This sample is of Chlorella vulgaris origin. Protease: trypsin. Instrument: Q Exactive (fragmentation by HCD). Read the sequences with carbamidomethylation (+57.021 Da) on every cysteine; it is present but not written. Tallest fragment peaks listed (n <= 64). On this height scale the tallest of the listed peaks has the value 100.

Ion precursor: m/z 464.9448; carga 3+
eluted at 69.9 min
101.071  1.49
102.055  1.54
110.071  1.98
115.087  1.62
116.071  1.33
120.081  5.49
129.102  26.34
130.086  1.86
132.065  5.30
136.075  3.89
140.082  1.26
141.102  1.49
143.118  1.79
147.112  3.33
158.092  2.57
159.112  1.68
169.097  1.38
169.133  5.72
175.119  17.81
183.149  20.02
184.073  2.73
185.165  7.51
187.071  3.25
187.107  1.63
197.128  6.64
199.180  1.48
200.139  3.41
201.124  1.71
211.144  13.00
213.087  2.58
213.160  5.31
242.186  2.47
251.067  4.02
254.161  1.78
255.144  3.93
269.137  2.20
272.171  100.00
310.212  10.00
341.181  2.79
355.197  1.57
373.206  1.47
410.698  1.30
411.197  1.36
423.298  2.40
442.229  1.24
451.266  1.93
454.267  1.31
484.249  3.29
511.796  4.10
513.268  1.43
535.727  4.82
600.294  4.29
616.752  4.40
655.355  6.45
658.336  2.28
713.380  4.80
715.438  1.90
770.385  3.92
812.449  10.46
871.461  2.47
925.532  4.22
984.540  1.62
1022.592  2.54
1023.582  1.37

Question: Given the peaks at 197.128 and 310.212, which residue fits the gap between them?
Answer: Delta = 113.084; match: leucine or isoleucine (L/I) (residue mass 113.084).

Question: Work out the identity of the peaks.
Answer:
* 175.119 = y1
* 272.171 = y2
* 484.249 = y4
* 871.461 = y8
* 984.540 = y9
* 197.128 = b2
* 310.212 = b3
* 158.092 = y1-NH3
* 254.161 = y2-H2O
* 255.144 = y2-NH3
* 169.133 = a2
* 183.149 = int. PI-CO
* 185.165 = int. IV-CO
* 200.139 = int. AK
* 201.124 = int. LS
* 211.144 = int. PI
* 213.087 = int. PD
* 213.160 = int. IV
* 341.181 = int. KPD
* 373.206 = int. LSTA
* 423.298 = int. PIVL

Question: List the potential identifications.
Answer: VPIVLSTAKPDPR
Match probability: 99%

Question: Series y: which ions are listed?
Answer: y1, y2, y4, y8 and y9.

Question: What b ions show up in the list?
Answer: b2 and b3.